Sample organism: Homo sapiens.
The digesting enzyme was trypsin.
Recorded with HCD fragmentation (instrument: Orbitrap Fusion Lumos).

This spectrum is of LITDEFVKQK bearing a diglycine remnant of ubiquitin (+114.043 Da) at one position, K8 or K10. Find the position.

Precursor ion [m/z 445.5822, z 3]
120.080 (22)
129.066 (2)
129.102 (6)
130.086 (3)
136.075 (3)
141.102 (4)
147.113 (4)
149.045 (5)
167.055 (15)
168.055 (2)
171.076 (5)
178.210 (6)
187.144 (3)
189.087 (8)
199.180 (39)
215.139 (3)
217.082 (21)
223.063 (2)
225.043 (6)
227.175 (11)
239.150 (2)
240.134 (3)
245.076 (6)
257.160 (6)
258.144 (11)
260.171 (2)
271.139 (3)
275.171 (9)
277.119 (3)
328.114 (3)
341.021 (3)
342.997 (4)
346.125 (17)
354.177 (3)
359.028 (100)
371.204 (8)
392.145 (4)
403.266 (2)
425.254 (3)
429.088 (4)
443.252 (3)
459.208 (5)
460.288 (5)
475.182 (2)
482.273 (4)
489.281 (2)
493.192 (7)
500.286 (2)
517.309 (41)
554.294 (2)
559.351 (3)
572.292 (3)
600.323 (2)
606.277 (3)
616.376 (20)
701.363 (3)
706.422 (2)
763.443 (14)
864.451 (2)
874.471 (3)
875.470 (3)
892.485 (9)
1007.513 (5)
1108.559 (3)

y1 at 147.113 and y2 at 275.171 will fit K8 but will not fit K10. With the modification at K8, the peptide reads LITDEFVK[+114.0429]QK.

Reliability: near certain, 99%
Explained peaks: 120.080 = F immonium, 129.102 = y1-H2O, 130.086 = y1-NH3, 147.113 = y1, 187.144 = int(IT-CO), 189.087 = int(TD-CO), 199.180 = a2, 215.139 = int(IT), 217.082 = int(TD), 227.175 = b2, 245.076 = int(DE), 257.160 = y2-H2O, 258.144 = y2-NH3, 275.171 = y2, 277.119 = int(EF), 328.114 = int(TDE-H2O), 346.125 = int(TDE), 371.204 = int(K[+114.0429]Q), 392.145 = int(DEF), 443.252 = b4, 459.208 = int(ITDE), 489.281 = int(FVK[+114.0429]), 493.192 = int(TDEF), 500.286 = y3-NH3, 517.309 = y3, 572.292 = b5, 616.376 = y4, 763.443 = y5, 874.471 = y6-H2O, 892.485 = y6, 1007.513 = y7, 1108.559 = y8